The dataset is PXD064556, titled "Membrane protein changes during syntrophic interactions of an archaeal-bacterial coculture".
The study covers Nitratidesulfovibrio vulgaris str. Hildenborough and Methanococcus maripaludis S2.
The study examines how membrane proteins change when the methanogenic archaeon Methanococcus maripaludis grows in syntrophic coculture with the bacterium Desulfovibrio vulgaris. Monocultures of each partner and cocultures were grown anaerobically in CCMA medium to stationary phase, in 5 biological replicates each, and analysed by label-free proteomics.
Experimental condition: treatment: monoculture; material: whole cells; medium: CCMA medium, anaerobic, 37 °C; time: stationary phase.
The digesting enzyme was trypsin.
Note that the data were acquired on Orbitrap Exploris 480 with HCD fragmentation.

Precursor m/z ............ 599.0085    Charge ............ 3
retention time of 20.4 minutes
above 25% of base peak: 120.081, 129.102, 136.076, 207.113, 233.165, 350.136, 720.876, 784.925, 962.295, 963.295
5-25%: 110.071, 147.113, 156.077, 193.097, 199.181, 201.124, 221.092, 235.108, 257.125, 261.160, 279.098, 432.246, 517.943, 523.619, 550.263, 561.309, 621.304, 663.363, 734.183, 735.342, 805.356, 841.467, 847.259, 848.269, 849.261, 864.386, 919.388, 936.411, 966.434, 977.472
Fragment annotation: 147.113 [y1]; 663.363 [y12++]; 720.876 [y13++]; 784.925 [y14++]; 523.619 [y14+++]; 841.467 [y15++]; 129.102 [y1-H2O]; 199.181 [a2]; 110.071 [immonium H]
What it could be: {"LLKDAGLDEIRLHSSK": "strong, 90%"}
Elemental formula: C78H135N23O25
Share of listed intensity explained: 18%
Bond coverage: 5 of 15
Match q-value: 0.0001
Source protein: Radical SAM core domain-containing protein (MMP1192, Q6LY01)
Location: 123-138
Protein's organism: Methanococcus maripaludis
Likely co-fragmented peptide: GYLENAPYDR [z=2] - 221.092 [b2]; 550.263 [y4]; 621.304 [y5]; 735.342 [y6]; 864.386 [y7]; 977.472 [y8]